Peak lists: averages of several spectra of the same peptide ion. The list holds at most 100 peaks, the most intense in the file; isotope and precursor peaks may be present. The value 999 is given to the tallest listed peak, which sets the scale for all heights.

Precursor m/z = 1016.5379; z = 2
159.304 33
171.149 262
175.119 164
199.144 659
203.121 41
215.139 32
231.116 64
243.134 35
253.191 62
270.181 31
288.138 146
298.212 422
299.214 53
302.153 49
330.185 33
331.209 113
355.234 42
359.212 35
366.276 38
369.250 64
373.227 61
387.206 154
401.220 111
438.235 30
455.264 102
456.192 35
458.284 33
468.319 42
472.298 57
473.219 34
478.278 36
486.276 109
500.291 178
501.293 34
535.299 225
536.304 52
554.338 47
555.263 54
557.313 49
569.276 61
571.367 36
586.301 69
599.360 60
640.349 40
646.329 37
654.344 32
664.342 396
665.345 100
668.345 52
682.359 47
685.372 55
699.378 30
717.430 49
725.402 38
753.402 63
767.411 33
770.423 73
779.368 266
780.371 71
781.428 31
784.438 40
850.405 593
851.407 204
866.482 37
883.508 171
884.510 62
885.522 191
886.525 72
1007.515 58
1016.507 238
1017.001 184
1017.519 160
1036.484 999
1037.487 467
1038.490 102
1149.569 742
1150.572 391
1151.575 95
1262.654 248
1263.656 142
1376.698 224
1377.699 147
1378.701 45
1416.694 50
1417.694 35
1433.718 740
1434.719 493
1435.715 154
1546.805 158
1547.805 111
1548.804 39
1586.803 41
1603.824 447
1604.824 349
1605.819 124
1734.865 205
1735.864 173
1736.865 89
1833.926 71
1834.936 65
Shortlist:
1. VVVMGLGNLLWADEGFGVR, 99%
PTMs: none
Chemical formula: C93H146N24O25S
Matched intensity: 82%
Source protein: Hydrogenase 1 maturation protease (hyaD, P19930)
Position in protein: 6-24
Fragment annotation: 175.119 y(1), 331.209 y(3), 478.278 y(4), 535.299 y(5), 664.342 y(6), 779.368 y(7), 850.405 y(8), 1036.484 y(9), 1149.569 y(10), 1262.654 y(11), 1376.698 y(12), 1433.718 y(13), 1546.805 y(14), 1603.824 y(15), 1734.865 y(16), 1833.926 y(17), 199.144 b(2), 298.212 b(3), 486.276 b(5), 599.360 b(6), 770.423 b(8), 883.508 b(9), 646.329 y(6)-H2O, 1416.694 y(13)-NH3, 1586.803 y(15)-NH3, 753.402 b(8)-NH3, 866.482 b(9)-NH3, 171.149 a(2), 458.284 a(5), 571.367 a(6), 203.121 internal VM-CO, 231.116 internal VM, 288.138 internal VMG, 302.153 internal MGL, 330.185 internal VVM, 387.206 internal VVMG, 401.220 internal VMGL, 299.214 b(3) isotope, 536.304 y(5) isotope, 665.345 y(6) isotope, 780.371 y(7) isotope, 851.407 y(8) isotope, 884.510 b(9) isotope, 1037.487 y(9) isotope, 1038.490 y(9) 2nd isotope, 1150.572 y(10) isotope, 1151.575 y(10) 2nd isotope, 1263.656 y(11) isotope, 1377.699 y(12) isotope, 1378.701 y(12) 2nd isotope, 1417.694 y(13)-NH3 isotope, 1434.719 y(13) isotope, 1435.715 y(13) 2nd isotope, 1547.805 y(14) isotope, 1548.804 y(14) 2nd isotope, 1604.824 y(15) isotope, 1605.819 y(15) 2nd isotope, 1735.864 y(16) isotope, 1736.865 y(16) 2nd isotope, 1834.936 y(17) isotope

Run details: Taxon: Escherichia coli. Tandem mass spectra were obtained by HCD.